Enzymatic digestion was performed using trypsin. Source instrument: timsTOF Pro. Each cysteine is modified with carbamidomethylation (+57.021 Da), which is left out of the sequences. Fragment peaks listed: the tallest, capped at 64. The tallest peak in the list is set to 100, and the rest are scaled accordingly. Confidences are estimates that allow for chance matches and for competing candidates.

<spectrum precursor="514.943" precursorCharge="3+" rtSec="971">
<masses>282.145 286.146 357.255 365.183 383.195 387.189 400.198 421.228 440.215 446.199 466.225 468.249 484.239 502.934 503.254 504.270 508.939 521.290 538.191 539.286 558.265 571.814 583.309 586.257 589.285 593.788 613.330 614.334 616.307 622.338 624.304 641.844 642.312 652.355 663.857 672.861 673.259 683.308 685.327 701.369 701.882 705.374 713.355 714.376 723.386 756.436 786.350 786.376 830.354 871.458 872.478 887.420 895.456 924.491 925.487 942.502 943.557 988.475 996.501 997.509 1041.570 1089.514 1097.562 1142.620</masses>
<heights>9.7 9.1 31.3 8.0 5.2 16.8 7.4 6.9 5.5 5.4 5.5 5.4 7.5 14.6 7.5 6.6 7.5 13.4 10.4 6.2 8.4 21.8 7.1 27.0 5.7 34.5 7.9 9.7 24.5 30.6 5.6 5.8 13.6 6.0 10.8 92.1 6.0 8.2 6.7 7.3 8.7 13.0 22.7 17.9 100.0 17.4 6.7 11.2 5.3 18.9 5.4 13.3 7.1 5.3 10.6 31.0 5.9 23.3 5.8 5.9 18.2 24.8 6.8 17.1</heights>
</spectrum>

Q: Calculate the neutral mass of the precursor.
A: 1541.807 Da, found by subtracting 1.00728 from the m/z and multiplying the difference by 3.

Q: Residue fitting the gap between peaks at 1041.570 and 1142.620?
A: The separation is 101.050, consistent with threonine (T) at residue mass 101.048.

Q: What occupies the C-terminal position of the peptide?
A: The residue is lysine (K).

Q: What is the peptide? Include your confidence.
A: PTTTTVADRNEPIK
Certainty: 99%
Other contenders: none in contention

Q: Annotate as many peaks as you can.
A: 282.145: b3-H2O; 357.255: y3; 383.195: b4-H2O; 387.189: internal TVAD; 484.239: b5-H2O; 508.939: precursor-H2O^3+; 521.290: y9^2+; 571.814: y10^2+; 583.309: b6-H2O; 593.788: b11^2+; 613.330: y11-H2O^2+; 622.338: y11^2+; 642.312: b12^2+; 663.857: y12-H2O^2+; 672.861: y12^2+; 714.376: y13-H2O^2+; 723.386: y13^2+; 756.436: y6; 871.458: y7; 924.491: y8-H2O; 925.487: b9-H2O; 942.502: y8; 1041.570: y9; 1142.620: y10

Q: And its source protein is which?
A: Dihydrolipoamide acetyltransferase component of pyruvate dehydrogenase complex (QVE165_LOCUS40476, A0A815PV39, Adineta steineri), residues 254 to 267 (other genes whose proteins hold it: 3).

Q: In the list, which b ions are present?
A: b11 and b12.

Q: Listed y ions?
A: y3, y6, y7, y8, y9, y10, y11, y12 and y13.